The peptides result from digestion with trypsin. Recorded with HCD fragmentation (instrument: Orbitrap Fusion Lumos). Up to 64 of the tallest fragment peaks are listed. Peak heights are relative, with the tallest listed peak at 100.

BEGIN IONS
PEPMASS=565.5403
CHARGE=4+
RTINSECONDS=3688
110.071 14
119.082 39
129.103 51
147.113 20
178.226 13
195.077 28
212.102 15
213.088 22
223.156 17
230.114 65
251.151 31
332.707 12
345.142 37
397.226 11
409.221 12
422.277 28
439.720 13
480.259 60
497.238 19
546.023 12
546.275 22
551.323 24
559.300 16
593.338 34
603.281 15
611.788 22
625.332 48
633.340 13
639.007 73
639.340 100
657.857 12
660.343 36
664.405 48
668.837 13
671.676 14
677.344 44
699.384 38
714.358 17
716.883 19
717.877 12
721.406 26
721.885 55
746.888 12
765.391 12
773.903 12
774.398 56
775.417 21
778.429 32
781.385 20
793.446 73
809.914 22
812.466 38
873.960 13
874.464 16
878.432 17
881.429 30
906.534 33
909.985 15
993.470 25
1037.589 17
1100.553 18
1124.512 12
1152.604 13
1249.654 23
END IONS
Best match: TQDPAKAPNSPDMLEIEFKK
How sure: almost certain, 99%
Runners-up: none
Formula: C99H159N25O33S | Mass error: +3.0 ppm | Backbone bonds with an ion: 14 of 19 | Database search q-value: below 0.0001 | Order not shown by the fragments: T1-Q2, P4-A5, P8-S10, F18-K19
Annotation: y1-18 (129.103), y1 (147.113), b2-18 (212.102), b2-17 (213.088), b2 (230.114), y5^2 (332.707), b3 (345.142), y6^2 (397.226), y3 (422.277), b10-17^2 (497.238), y4 (551.323), b12-17^2 (603.281), b12^2 (611.788), y10^2 (625.332), y17^3 (639.007), y17^3 13C (639.340), y5 (664.405), y18^3 (677.344), y13-18^2 (765.391), y13^2 (774.398), y6 (793.446), y14^2 (809.914), y15^2 (873.960), y15^2 13C (874.464), y7 (906.534), b10-17 (993.470), y9 (1152.604), y10 (1249.654)
Probable co-eluting peptide: VTNRDIIC(cam)QIAYAR, 3+, precursor 564.97. Ions: y3 (409.221), y4 (480.259), b6 (699.384), y6 (721.406), b7 (812.466), y7 (881.429), b9 (1100.553)